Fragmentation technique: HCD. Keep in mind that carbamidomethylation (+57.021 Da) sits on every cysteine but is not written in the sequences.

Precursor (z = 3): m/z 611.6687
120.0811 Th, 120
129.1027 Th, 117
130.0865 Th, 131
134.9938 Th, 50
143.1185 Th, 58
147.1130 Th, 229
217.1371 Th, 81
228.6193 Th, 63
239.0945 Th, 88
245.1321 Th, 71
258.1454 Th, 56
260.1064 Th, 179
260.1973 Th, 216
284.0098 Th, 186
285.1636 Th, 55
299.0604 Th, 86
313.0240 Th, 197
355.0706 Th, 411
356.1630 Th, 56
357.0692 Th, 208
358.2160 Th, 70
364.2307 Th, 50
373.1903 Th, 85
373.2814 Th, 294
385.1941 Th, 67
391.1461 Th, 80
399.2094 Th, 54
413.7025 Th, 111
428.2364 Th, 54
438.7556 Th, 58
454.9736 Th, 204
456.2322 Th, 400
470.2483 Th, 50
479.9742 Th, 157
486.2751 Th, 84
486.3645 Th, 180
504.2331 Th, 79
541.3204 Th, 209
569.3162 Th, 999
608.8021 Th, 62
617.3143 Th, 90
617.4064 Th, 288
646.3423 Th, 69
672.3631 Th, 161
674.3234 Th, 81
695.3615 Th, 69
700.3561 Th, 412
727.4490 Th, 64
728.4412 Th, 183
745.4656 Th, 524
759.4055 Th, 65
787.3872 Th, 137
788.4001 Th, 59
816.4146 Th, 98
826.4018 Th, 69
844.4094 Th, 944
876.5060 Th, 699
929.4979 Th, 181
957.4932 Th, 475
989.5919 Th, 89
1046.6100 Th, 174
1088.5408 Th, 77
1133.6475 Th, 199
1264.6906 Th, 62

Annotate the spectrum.
y1 (147.11), y2 (260.20), y3 (373.28), y4 (486.36), y5 (617.41), y6 (745.47), y7 (876.51), y7^2 (438.76), y8 (989.59), y9 (1046.61), y10 (1133.65), y11 (1264.69), b2 (285.16), b3 (399.21), b4 (456.23), b4^2 (228.62), b5 (569.32), b6 (700.36), b7 (787.39), b8 (844.41), b9 (957.49), b10 (1088.54), b11^2 (608.80), b12^2 (674.32), y1-H2O (129.10), y1-NH3 (130.09), y6-NH3 (728.44), b7-H2O^2 (385.19), b8-H2O (826.40), b8-H2O^2 (413.70), b9-H2O^2 (470.25), a4 (428.24), a5 (541.32), a6 (672.36), a8 (816.41), a9 (929.50), int(LM-CO) (217.14), int(LM) (245.13), int(SGL) (258.15), int(MQ) (260.11), int(MLL) (358.22), int(LMQ) (373.19), int(MQM) (391.15), int(QMLL) (486.28), int(LMQM) (504.23)

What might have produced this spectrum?
RQNGLMSGLMQMLLLK
Probability correct: 99%

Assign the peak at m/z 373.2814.
m/z 373.2814, ion y3, the last 3 residues (LLK), charge 1+.

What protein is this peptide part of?
TraB domain-containing protein (TRABD, Q9H4I3), residues 139 to 154.

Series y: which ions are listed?
y1, y2, y3, y4, y5, y6, y7, y8, y9, y10 and y11.

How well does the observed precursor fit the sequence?
m/z (calc) = 611.6684; error = +0.4 ppm.